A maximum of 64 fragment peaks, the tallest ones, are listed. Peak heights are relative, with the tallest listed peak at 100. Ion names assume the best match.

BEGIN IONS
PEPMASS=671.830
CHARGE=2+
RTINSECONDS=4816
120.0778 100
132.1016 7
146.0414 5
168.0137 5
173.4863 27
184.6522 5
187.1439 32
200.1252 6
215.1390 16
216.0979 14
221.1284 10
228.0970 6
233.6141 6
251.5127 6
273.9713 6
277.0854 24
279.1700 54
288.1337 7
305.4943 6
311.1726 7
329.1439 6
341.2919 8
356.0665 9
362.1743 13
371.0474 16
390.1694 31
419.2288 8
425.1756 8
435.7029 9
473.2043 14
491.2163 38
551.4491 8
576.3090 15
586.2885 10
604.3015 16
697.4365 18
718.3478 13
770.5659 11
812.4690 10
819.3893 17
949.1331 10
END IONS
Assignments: 132.1016 (y1); 187.1439 (a2); 215.1390 (b2); 279.1700 (y2); 362.1743 (b3); 390.1694 (LM[Oxidation]E internal); 419.2288 (y4-H2O); 473.2043 (b4-H2O); 491.2163 (b4); 576.3090 (a5); 586.2885 (b5-H2O); 604.3015 (b5); 718.3478 (b6); 819.3893 (b7)
Leading candidate: TLM[Oxidation]EINTSGTFL
Est. probability: 99%
Mods: oxidation on M3 | Chemical formula: C58H95N13O21S | Calculated mass: 1341.6486 Da | Cleavages seen: 8 of 11 | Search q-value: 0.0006 | From protein: DNA replication complex GINS protein PSF2 (GINS2, Q9Y248) | Position in protein: 149-160 | Protein's organism: Homo sapiens | Neutral mass: 1341.645 Da | Order taken from the database: T1-L2, S8-T10

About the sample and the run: Biological source: Homo sapiens. Enzyme: none (no digestion step). The instrument in this experiment was Orbitrap Fusion.